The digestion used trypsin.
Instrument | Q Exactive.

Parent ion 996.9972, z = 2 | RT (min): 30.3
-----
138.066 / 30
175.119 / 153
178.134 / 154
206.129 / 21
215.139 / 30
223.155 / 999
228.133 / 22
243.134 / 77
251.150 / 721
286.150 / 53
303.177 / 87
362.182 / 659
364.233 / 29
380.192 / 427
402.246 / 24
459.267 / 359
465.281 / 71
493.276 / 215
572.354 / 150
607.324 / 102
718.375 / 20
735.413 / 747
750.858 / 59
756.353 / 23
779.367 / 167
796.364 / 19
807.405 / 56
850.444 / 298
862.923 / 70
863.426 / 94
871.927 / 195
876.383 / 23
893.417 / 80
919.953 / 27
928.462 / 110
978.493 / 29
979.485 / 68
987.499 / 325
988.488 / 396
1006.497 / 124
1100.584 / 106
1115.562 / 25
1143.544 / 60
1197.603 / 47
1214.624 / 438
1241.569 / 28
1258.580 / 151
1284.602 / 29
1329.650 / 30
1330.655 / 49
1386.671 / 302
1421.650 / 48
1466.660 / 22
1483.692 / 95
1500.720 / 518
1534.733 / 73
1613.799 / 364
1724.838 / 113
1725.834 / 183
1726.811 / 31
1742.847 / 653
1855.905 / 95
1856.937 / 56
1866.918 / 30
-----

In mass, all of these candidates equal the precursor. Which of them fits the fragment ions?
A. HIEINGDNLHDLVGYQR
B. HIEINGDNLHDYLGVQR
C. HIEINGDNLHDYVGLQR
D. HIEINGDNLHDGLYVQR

Option B, HIEINGDNLHDYLGVQR. Matched ions (b and y): 26 for A, 31 for B, 28 for C and 28 for D.

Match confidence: very strong
Explained peaks: a2 at 223.155 | y6 at 735.413 | b2 at 251.150 | b3-H2O at 362.182 | y15 at 1742.847 | y13 at 1500.720 | y10 at 1214.624 | b3 at 380.192 | precursor-NH3++ at 988.488 | y14 at 1613.799 | y4 at 459.267 | y8 at 987.499 | y12 at 1386.671 | y7 at 850.444 | b4 at 493.276 | y15++ at 871.927 | y15-NH3 at 1725.834 | b7 at 779.367 | y1 at 175.119 | b11 at 1258.580 | y5 at 572.354 | b9 at 1006.497 | y15-H2O at 1724.838 | y16++ at 928.462 | y9 at 1100.584 | b5 at 607.324 | y16 at 1855.905 | y13-NH3 at 1483.692 | y15-H2O++ isotope at 863.426 | y2 at 303.177 | b8 at 893.417 | int IE at 243.134 | b13 at 1534.733 | a4 at 465.281 | y15-H2O++ at 862.923 | b10 at 1143.544 | y13++ at 750.858 | y14++ at 807.405 | y2-NH3 at 286.150 | b12 at 1421.650 | y10-NH3 at 1197.603 | int IE-CO at 215.139 | y11 at 1329.650 | a9 at 978.493 | b11-NH3 at 1241.569 | y16-NH3++ at 919.953 | a10 at 1115.562 | y3 at 402.246 | b8-NH3 at 876.383 | int IN at 228.133